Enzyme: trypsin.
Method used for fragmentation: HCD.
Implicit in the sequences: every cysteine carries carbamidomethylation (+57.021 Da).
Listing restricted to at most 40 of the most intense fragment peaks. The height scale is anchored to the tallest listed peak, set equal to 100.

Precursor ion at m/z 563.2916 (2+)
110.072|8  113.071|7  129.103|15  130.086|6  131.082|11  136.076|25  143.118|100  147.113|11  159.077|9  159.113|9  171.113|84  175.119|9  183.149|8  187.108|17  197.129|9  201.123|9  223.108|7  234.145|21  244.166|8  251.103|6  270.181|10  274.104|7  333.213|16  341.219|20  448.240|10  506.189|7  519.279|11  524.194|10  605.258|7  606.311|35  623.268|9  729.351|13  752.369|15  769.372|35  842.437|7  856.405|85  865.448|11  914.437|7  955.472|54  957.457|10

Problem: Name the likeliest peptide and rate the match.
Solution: AVVSYSADVSK (almost certain, 99%)

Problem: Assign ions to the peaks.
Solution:
129.103  y1-H2O
130.086  y1-NH3
131.082  int SA-CO
136.076  immonium Y
143.118  a2
147.113  y1
159.077  int SA
159.113  int VS-CO
171.113  b2
187.108  int VS
223.108  int SY-CO
234.145  y2
251.103  int SY
270.181  b3
274.104  int SAD
333.213  y3
448.240  y4
519.279  y5
606.311  y6
769.372  y7
856.405  y8
955.472  y9

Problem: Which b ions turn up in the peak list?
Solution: b2 and b3.